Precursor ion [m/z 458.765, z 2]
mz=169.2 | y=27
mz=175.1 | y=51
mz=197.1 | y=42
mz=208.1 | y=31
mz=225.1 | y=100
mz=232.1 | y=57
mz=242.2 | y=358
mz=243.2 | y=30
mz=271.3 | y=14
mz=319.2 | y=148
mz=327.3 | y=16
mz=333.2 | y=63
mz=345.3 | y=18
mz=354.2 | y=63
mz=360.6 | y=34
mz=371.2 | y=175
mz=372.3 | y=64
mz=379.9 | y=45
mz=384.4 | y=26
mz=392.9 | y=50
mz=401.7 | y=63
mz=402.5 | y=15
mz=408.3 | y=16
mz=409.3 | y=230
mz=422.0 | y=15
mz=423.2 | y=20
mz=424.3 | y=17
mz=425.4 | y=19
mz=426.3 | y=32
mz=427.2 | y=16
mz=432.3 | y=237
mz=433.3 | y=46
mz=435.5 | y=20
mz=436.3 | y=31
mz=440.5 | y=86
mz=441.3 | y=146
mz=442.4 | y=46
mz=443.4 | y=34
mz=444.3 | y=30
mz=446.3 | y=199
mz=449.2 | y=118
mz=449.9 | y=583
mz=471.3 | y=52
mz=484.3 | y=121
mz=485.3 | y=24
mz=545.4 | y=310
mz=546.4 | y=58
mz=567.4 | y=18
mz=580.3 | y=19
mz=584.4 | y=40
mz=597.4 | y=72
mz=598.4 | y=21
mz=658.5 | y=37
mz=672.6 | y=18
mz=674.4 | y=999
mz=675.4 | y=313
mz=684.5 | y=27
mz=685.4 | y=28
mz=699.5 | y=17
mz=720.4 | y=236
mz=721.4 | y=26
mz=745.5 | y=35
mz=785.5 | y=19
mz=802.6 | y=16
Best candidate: (+57.02)-GGSLVITGR [80%]; LQEIISGR at M+1 [5%]
Another sequence also explains some of the peaks.
Labelled peaks, assuming the first: 449.9 = precursor-H2O++, 545.4 = y5, 446.3 = y4, 401.7 = y8++, 333.2 = y3, 354.2 = b4-H2O, 546.4 = y5 M+1, 232.1 = y2, 471.3 = b5, 175.1 = y1, 584.4 = b6, 658.5 = y6, 745.5 = y7, 685.4 = b7

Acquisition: Organism of origin: Mycobacterium tuberculosis variant bovis BCG. The sample: strain: BCG; material: membrane vesicles; extract: SDS-PAGE in-gel tryptic digest. Protease: trypsin. The peptides were measured on LTQ Orbitrap Velos Pro. Fragment masses are of low resolution, good to about 0.5 m/z.